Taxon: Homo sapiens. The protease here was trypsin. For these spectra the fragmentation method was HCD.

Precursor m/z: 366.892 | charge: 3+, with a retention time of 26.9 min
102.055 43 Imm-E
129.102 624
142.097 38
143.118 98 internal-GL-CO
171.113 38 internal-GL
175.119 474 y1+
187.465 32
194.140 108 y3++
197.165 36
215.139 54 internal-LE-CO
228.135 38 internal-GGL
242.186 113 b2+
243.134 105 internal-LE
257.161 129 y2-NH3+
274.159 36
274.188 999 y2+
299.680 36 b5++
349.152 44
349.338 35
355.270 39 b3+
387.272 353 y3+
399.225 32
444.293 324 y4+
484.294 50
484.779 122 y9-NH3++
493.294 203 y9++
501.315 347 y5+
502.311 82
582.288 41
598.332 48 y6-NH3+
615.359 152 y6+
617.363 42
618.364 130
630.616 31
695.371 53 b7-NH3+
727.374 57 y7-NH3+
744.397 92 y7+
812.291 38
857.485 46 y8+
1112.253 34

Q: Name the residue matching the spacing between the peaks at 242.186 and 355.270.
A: Peak-to-peak difference 113.084; matches leucine or isoleucine (L/I), residue mass 113.084.

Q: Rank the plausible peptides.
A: LKLENGGLVR
Estimated confidence: 0.99